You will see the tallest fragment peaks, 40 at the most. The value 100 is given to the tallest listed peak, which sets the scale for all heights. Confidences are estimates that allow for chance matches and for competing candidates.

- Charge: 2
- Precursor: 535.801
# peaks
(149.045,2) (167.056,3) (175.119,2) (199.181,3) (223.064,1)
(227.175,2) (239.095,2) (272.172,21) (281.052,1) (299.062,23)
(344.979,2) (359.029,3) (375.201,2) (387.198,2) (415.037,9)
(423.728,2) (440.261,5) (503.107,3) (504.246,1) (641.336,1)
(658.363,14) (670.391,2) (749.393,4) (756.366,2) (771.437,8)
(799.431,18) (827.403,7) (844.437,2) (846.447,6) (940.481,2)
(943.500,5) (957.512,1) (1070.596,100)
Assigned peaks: y1 +R at 175.119, y2 +P at 272.172, y5 +TRE at 658.363, y6 2+ +D at 387.198, y8 +LA at 957.512, b2 +LL at 227.175, b6 at 670.391, b7 +E at 799.431, y5-NH3 at 641.336, y6-NH3 at 756.366, y7-NH3 at 827.403, y8-NH3 at 940.481, a2 at 199.181, a7 at 771.437, parent at 1070.596
Assignment: LLADTREPR (very strong, 99%)
Modifications: none | Monoisotopic mass: 1069.5880 Da | Intensity explained: 71% | Cleavages seen: 7 of 8 | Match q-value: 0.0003 | Protein's organism: Trichoplusia ni | Stretches of unproven order: T5-R6

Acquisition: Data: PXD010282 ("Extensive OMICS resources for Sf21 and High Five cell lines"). The study's record names Spodoptera frugiperda and Trichoplusia ni. Proteins were cut into peptides with trypsin. Peaks come from MaxQuant's processed lists, in which most multiply charged fragments are given as 1+.